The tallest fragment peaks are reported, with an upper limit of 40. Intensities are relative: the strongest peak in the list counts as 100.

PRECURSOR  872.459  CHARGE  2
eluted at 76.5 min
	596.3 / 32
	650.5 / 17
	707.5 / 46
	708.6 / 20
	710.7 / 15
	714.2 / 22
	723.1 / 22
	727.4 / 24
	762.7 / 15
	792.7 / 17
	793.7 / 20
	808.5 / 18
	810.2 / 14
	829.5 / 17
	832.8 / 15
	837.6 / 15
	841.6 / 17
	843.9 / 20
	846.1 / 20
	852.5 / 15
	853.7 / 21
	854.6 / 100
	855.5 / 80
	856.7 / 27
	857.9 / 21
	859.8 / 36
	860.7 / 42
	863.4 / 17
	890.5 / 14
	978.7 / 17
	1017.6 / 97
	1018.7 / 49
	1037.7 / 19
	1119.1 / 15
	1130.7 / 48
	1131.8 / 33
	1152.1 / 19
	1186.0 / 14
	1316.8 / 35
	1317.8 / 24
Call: EAVQWLYFGYLGAVK
Confidence: 0.99
Alternative assignments: none
Molecular formula: C86H122N18O21
Theoretical neutral mass: 1742.9032 Da
Explained intensity: 51%
Bonds covered: 7 of 14
Measured neutral mass: 1742.903 Da
Peak annotations:
	596.3 / 32 b5-H2O
	650.5 / 17 y6
	707.5 / 46 y7
	708.6 / 20 y7 M+1
	710.7 / 15 none
	714.2 / 22 none
	723.1 / 22 y12^2+
	727.4 / 24 b6
	762.7 / 15 none
	792.7 / 17 none
	793.7 / 20 none
	808.5 / 18 none
	810.2 / 14 none
	829.5 / 17 none
	832.8 / 15 none
	837.6 / 15 none
	841.6 / 17 none
	843.9 / 20 none
	846.1 / 20 none
	852.5 / 15 none
	853.7 / 21 none
	854.6 / 100 y8
	855.5 / 80 none
	856.7 / 27 none
	857.9 / 21 none
	859.8 / 36 none
	860.7 / 42 none
	863.4 / 17 none
	890.5 / 14 b7
	978.7 / 17 none
	1017.6 / 97 y9
	1018.7 / 49 y9 M+1
	1037.7 / 19 b8
	1119.1 / 15 none
	1130.7 / 48 y10
	1131.8 / 33 y10 M+1
	1152.1 / 19 none
	1186.0 / 14 none
	1316.8 / 35 y11
	1317.8 / 24 y11 M+1

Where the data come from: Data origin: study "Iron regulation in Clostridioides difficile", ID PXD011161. The sample under study is from Clostridioides difficile 050-P50-2011. Sample details: material: cells (cytoplasmic proteome); genotype: wild type; treatment: low iron; dose: 0.2 µM iron; time: exponential growth phase; medium: Clostridium difficile minimal medium (CDMM). Enzymatic digestion was performed using trypsin. Instrument = LTQ Orbitrap Elite; fragmentation = CID. Fragment tolerance: 0.5 m/z.